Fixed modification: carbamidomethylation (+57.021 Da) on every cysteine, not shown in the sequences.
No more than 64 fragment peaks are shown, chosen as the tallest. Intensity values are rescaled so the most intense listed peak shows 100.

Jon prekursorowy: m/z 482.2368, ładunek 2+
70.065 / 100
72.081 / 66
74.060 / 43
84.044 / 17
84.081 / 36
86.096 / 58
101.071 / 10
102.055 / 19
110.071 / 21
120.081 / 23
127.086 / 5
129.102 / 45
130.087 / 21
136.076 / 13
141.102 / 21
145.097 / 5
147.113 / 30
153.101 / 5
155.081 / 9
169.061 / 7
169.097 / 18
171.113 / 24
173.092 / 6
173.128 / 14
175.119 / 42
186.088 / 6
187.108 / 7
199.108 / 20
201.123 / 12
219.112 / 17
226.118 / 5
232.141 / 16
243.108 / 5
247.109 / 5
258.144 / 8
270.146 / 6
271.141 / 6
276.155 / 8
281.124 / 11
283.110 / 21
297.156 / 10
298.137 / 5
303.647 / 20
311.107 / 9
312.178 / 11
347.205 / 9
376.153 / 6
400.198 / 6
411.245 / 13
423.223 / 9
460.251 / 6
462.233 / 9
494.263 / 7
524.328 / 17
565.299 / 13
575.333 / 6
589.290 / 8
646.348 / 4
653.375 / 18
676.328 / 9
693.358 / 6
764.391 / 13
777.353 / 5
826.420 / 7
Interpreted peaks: immonium V (72.08); immonium E-H2O (84.04); immonium L/I (86.10); immonium E (102.06); immonium H (110.07); immonium Y (136.08); y1 (175.12); b2-CH4SO (247.11); a2 (283.11); b2 (311.11); y2 (312.18); b3-CH4SO (376.15); y3 (411.25); y4 (524.33); y5 (653.38)
Interpretation: M(+15.99)YELVHR (99%)
Modifications: oxidation on M1
Elemental formula: C42H66N12O12S
Theoretical neutral mass: 962.4644 Da
Precursor mass error: -5.5 ppm
Share of listed intensity explained: 32%
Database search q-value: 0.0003
Protein's organism: Homo sapiens
Precursor neutral mass: 962.459 Da
Order taken from the database: M1-Y2
Looks chimeric with: TPAQAAFEK (2+, m/z 481.75): y1 (147.11); b2 (199.11); b3 (270.15); y2 (276.16); y3 (423.22); y4 (494.26); y5 (565.30); y6 (693.36); y7 (764.39)

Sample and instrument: The study covers Caenorhabditis elegans and Homo sapiens. Worm lysates were used for GFP-Trap or UV-crosslinked biotinylated-probe mRNA pull-down. Bound proteins were digested on-bead with the iST kit (trypsin) and measured label-free on a Q Exactive HF. Protein digestion was performed with trypsin. The measurements used Q Exactive HF as the mass spectrometer and HCD for fragmentation.